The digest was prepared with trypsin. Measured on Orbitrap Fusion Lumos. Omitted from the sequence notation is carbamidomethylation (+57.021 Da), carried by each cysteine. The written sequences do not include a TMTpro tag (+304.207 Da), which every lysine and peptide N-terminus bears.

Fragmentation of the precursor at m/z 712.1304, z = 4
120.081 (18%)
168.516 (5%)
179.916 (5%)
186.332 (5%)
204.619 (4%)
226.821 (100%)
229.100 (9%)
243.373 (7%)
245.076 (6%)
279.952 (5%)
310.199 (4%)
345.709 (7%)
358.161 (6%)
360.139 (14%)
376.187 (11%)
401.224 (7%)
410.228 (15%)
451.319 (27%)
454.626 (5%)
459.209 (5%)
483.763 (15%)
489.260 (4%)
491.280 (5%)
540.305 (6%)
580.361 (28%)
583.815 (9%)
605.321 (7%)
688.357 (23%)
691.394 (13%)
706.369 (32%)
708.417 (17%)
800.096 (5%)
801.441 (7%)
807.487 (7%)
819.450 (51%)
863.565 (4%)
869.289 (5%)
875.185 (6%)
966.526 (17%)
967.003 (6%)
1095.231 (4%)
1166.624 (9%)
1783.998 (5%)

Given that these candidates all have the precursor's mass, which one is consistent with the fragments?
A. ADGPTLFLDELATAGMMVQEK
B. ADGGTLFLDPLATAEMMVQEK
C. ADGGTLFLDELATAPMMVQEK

ADGGTLFLDELATAPMMVQEK, listed as C.

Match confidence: near certain, 99%
What each peak is: 819.450 b6, 706.369 b5, 580.361 y2, 451.319 y1, 688.357 b5-H2O, 120.081 imm F, 966.526 b7, 708.417 y3, 360.139 internal PMM, 691.394 y3-NH3, 376.187 internal FLD, 229.100 internal PM, 583.815 y7^2+, 1166.624 y7, 801.441 b6-H2O, 807.487 y4, 345.709 y3-H2O^2+, 605.321 b4, 358.161 internal LDE, 245.076 internal DE, 459.209 internal PMMV, 491.280 b2